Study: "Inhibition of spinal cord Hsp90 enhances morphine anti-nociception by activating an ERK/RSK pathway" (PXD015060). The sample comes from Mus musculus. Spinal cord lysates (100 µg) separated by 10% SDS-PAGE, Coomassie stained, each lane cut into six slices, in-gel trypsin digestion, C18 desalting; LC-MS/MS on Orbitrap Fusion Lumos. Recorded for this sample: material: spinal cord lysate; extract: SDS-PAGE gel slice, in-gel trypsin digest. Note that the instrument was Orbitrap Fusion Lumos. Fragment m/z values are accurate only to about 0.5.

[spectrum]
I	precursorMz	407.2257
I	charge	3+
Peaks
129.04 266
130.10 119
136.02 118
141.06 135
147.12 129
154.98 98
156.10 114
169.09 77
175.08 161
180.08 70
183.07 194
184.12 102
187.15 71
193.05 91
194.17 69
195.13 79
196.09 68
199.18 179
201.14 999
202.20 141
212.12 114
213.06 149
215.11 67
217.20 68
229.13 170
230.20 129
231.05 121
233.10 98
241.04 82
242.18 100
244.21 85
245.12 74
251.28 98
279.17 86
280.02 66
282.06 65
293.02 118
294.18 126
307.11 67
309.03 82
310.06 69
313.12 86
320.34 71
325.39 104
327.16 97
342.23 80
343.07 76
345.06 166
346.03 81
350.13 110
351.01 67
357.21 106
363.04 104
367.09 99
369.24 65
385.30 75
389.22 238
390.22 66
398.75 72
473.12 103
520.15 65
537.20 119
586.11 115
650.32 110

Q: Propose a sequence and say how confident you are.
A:
- DLLDIIKDM(+15.99)K (0.98)

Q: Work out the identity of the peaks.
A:
147.12: y1
294.18: y2
650.32: y5
229.13: b2
342.23: b3
201.14: a2
537.20: y4 or b9^2

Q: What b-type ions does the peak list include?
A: b2 and b3.